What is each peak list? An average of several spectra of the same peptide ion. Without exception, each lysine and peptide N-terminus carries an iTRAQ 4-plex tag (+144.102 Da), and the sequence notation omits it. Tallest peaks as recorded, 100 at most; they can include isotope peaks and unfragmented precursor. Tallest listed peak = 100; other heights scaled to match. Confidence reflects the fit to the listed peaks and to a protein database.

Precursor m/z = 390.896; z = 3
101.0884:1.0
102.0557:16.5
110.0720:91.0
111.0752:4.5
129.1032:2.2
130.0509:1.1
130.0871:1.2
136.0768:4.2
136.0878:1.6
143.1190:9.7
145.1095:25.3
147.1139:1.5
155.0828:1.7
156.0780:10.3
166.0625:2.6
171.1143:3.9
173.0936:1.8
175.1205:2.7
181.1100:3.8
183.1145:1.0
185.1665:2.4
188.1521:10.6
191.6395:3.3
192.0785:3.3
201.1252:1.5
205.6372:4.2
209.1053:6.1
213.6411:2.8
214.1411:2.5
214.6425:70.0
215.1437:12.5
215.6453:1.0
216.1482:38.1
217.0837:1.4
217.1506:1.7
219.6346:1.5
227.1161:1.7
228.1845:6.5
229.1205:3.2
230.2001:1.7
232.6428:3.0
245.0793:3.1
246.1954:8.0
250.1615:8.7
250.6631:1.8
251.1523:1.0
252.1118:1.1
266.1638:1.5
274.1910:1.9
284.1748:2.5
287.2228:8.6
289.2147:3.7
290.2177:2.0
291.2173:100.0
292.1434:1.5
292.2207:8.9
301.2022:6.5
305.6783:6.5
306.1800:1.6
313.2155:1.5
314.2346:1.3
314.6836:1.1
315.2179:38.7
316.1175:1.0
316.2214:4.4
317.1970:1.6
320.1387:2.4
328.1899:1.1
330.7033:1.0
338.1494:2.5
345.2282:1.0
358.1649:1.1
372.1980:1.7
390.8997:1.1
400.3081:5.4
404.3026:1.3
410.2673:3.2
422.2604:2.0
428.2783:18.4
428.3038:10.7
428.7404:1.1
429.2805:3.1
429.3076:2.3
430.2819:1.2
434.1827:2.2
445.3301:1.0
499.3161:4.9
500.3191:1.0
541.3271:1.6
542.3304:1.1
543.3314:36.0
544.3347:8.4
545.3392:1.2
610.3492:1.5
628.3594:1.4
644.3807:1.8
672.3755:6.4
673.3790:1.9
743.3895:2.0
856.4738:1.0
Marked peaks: 291.2173 is y1 | 428.2783 is y2 | 214.6425 is y2(2+) | 499.3161 is y3 | 250.1615 is y3(2+) | 628.3594 is y4 | 314.6836 is y4(2+) | 372.1980 is y5(2+) | 856.4738 is y6 | 428.7404 is y6(2+) | 216.1482 is b1 | 315.2179 is b2 | 428.3038 is b3 | 543.3314 is b4 | 672.3755 is b5 | 274.1910 is y1-17 | 410.2673 is y2-18 | 610.3492 is y4-18 | 305.6783 is y4-18(2+) | 188.1521 is a1 | 287.2228 is a2 | 400.3081 is a3 | 644.3807 is a5 | 390.8997 is precursor(3+) | 181.1100 is AH-28 internal | 201.1252 is LD-28 internal | 209.1053 is AH internal | 217.0837 is DE-28 internal | 229.1205 is LD internal | 245.0793 is DE internal | 316.1175 is DEA internal | 320.1387 is EAH-18 internal | 328.1899 is VLD internal | 338.1494 is EAH internal | 358.1649 is LDE internal | 102.0557 is imm(E) | 110.0720 is imm(H) | 145.1095 is whole tag | 111.0752 is imm(H) isotope | 215.1437 is y2(2+) isotope | 215.6453 is y2(2+) 2nd isotope | 217.1506 is b1 isotope | 250.6631 is y3(2+) isotope | 292.2207 is y1 isotope | 306.1800 is y4-18(2+) isotope | 316.2214 is b2 isotope | 429.2805 is y2 isotope | 429.3076 is b3 isotope | 430.2819 is y2 2nd isotope | 500.3191 is y3 isotope | 544.3347 is b4 isotope | 545.3392 is b4 2nd isotope | 673.3790 is b5 isotope
Proposed peptide: AVLDEAHK
P(correct): 0.99
Modifications: only the fixed ones
Monoisotopic mass: 1169.6648 Da
Bond coverage: 7 of 7
Order not shown by the fragments: none

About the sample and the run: Taxon: Plasmodium falciparum. Fragment ions were generated by HCD.